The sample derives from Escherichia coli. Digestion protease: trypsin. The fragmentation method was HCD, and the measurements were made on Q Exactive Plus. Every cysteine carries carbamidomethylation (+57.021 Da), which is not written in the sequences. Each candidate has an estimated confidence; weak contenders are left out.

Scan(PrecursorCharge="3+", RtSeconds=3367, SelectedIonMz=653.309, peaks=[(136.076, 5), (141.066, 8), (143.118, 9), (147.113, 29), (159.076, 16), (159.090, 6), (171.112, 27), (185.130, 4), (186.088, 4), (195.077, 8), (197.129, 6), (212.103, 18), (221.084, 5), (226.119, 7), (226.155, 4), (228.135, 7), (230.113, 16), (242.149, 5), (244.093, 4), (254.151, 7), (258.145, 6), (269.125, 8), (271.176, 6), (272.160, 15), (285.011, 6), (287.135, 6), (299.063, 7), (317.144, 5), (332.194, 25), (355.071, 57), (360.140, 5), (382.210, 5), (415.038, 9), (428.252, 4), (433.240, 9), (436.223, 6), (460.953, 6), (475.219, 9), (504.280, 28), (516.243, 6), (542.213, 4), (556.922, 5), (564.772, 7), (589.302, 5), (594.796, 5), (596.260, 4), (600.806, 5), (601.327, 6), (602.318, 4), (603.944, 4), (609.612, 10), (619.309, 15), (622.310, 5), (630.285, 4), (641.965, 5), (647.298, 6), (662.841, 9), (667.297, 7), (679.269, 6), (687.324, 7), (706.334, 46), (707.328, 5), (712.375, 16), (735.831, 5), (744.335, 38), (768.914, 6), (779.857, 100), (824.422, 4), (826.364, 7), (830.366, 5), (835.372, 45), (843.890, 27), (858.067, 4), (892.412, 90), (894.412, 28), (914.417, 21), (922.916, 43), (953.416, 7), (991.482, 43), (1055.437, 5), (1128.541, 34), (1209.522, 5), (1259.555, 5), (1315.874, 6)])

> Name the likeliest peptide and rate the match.
LGTQANNMHVWSDATGQK 0.99

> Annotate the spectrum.
141.066 -> int(GT-H2O), 143.118 -> a2, 147.113 -> y1, 159.076 -> int(GT), 159.090 -> W immonium, 171.112 -> b2, 186.088 -> int(AN), 212.103 -> int(TQ-H2O), 230.113 -> int(TQ), 254.151 -> b3-H2O, 258.145 -> y2-NH3, 269.125 -> int(GTQ-H2O), 272.160 -> b3, 287.135 -> int(GTQ), 332.194 -> y3, 382.210 -> b4-H2O, 433.240 -> y4, 475.219 -> b9-H2O²⁺, 504.280 -> y5, 564.772 -> y10²⁺, 619.309 -> y6, 630.285 -> y11²⁺, 647.298 -> p-H2O³⁺, 687.324 -> y12²⁺, 706.334 -> y7, 735.831 -> y13-NH3²⁺, 744.335 -> y13²⁺, 779.857 -> y14²⁺, 830.366 -> b8, 835.372 -> y15-NH3²⁺, 843.890 -> y15²⁺, 892.412 -> y8, 894.412 -> y16²⁺, 914.417 -> y17-NH3²⁺, 922.916 -> y17²⁺, 991.482 -> y9, 1128.541 -> y10